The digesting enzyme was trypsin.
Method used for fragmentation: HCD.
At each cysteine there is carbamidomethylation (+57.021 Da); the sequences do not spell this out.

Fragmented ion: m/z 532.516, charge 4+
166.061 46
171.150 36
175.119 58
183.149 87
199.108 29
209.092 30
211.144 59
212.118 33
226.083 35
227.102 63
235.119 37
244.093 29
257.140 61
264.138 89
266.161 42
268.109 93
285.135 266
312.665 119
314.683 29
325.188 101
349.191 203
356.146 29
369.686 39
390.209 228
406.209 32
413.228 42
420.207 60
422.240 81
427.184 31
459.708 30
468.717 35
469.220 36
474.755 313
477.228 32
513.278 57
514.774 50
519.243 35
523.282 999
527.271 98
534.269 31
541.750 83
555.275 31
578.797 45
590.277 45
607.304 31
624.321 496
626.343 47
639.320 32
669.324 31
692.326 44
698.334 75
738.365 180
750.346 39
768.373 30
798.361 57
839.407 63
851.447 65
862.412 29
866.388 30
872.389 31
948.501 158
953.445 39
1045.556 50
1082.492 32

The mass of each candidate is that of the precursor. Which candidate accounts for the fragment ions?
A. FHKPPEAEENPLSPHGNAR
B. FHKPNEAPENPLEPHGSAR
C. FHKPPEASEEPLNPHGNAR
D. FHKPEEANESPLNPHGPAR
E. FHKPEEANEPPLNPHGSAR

Candidate E. The counts of b and y ions that match are 9 for A, 9 for B, 3 for C, 15 for D and 26 for E.

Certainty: 0.99
Assignments: 523.28 y_10^2; 624.32 y_6; 474.76 y_9^2; 285.14 b_2; 390.21 y_4; 349.19 y_10^3; 738.37 y_7; 948.50 y_9; 312.67 y_6^2; 325.19 internal PLN; 527.27 y_5; 264.14 y_5^2; 183.15 internal PL-CO; 541.75 b_9^2; 422.24 internal PPLN; 851.45 y_8; 839.41 b_7; 227.10 internal PE; 257.14 a_2; 420.21 b_7^2; 211.14 internal PL; 175.12 y_1; 1045.56 y_10; 590.28 b_10^2; 578.80 y_11-H2O^2; 266.16 internal HK; 413.23 b_3; 953.45 b_8; 369.69 y_7^2; 235.12 internal PH; 469.22 b_8-NH3^2 13C; 468.72 b_8-NH3^2; 226.08 internal NE-H2O; 477.23 b_8^2; 639.32 b_5; 1082.49 b_9; 427.18 internal PEEA; 534.27 b_14^3; 209.09 internal PE-H2O; 768.37 b_6; 356.15 internal PEE; 199.11 internal PE-CO; 244.09 internal NE